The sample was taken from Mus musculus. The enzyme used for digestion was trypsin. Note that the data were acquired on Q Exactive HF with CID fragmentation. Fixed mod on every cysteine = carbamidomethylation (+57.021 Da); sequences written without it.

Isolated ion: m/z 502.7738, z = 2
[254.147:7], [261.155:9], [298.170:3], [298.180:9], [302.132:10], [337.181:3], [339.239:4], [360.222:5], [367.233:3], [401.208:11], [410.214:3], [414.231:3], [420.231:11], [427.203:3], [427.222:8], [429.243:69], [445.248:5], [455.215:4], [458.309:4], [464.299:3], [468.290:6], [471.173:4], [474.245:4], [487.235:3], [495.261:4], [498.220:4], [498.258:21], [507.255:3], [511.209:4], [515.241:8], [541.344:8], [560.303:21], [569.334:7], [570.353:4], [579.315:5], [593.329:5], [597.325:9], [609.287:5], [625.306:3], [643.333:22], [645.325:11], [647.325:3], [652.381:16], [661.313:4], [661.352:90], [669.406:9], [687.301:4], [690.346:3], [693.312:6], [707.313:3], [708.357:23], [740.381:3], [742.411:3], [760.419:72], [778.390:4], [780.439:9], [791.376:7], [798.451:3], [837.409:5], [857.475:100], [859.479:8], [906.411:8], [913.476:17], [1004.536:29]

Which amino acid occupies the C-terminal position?
It is lysine (K).

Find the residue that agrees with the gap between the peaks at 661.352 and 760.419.
They sit 99.067 apart, and that matches valine (V) (residue mass 99.068).

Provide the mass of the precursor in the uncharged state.
The value is 1003.533 Da, the product of (m/z − 1.00728) and 2.

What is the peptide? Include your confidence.
* FPVTEAVNK - 99%

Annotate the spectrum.
y2 261.155, y3 360.222, y5 560.303, y6 661.352, y7 760.419, y8 857.475, y8++ 429.243, b4 445.248, b6 645.325, y4-NH3 414.231, y6-H2O 643.333, y7-H2O 742.411, y8-H2O++ 420.231, prec 1004.536, internal TEA 302.132, internal PVTE 427.222, internal PVTEA 498.258, internal PVTEAV 597.325

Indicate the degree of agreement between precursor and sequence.
Calculated m/z 502.7742 implies an error of -0.8 ppm.

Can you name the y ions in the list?
y2, y3, y5, y6, y7 and y8.